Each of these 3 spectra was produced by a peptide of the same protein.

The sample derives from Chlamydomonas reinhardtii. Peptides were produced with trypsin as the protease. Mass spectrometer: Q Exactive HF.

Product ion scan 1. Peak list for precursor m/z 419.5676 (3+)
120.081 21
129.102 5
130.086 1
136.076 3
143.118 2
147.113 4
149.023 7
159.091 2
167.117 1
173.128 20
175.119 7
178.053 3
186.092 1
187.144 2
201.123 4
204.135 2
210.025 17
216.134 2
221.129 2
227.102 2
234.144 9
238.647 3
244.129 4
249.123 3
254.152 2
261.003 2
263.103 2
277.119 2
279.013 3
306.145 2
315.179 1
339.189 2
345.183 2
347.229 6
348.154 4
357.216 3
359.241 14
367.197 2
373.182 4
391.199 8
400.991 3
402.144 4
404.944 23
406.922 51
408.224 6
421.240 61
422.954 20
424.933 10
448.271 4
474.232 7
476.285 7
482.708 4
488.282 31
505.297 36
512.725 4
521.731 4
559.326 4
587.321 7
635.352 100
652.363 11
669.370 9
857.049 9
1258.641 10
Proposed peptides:
1) KDFITFGTLSK | 0.99
Matched peaks:
120.08: imm(F)
129.10: y1-H2O
130.09: y1-NH3
147.11: y1
216.13: a2
227.10: b2-NH3
234.14: y2
244.13: b2
306.15: internal-TFG
347.23: y3
373.18: b3-H2O
391.20: b3
448.27: y4
505.30: y5
587.32: b5-H2O
652.36: y6

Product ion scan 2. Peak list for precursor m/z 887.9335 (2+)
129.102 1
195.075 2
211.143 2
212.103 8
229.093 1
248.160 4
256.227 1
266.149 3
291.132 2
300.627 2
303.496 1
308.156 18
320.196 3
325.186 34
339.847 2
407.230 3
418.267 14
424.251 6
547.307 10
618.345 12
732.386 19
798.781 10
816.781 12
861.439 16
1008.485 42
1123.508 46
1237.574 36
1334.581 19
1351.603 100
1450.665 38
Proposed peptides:
1) NPLVNNDFENAEGLTK | 0.99
Matched peaks:
129.10: y1-H2O
195.08: b2-NH3
211.14: internal-PL
212.10: b2
229.09: internal-NN
248.16: y2
308.16: b3-NH3
325.19: b3
407.23: b4-NH3
418.27: y4
424.25: b4
547.31: y5
618.35: y6
732.39: y7
861.44: y8
1008.49: y9
1123.51: y10
1237.57: y11
1334.58: y12-NH3
1351.60: y12
1450.67: y13

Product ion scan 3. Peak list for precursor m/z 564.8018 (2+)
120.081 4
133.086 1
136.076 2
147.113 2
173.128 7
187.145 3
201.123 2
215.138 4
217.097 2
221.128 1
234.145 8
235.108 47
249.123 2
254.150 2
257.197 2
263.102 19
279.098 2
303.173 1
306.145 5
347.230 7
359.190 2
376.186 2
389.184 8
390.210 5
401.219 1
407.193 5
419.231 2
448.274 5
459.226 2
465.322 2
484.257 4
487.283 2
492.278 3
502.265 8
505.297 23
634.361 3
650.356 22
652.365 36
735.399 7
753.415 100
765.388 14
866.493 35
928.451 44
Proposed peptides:
1) DFITFGTLSK | 0.99
Matched peaks:
120.08: imm(F)
147.11: y1
187.15: internal-IT-CO
215.14: internal-IT
221.13: internal-TF-CO
234.15: y2
235.11: a2
249.12: internal-TF
263.10: b2
306.15: internal-TFG
347.23: y3
359.19: internal-GTLS
376.19: b3
407.19: internal-TFGT
419.23: internal-ITFG
448.27: y4
459.23: b4-H2O
487.28: y5-H2O
505.30: y5
634.36: y6-H2O
652.37: y6
735.40: y7-H2O
753.42: y7
866.49: y8
Probably mixed in: SIYDFLSQR [z=2] - b2 201.12, y3 390.21, y5 650.36, y6 765.39, y7 928.45

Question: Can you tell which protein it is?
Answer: Small ribosomal subunit protein uS3c (rps3, Q08365).

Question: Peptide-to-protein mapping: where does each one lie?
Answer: KDFITFGTLSK (381-391), DFITFGTLSK (382-391), NPLVNNDFENAEGLTK (555-570).

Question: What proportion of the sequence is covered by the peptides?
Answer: Coverage 4% (27/712 residues).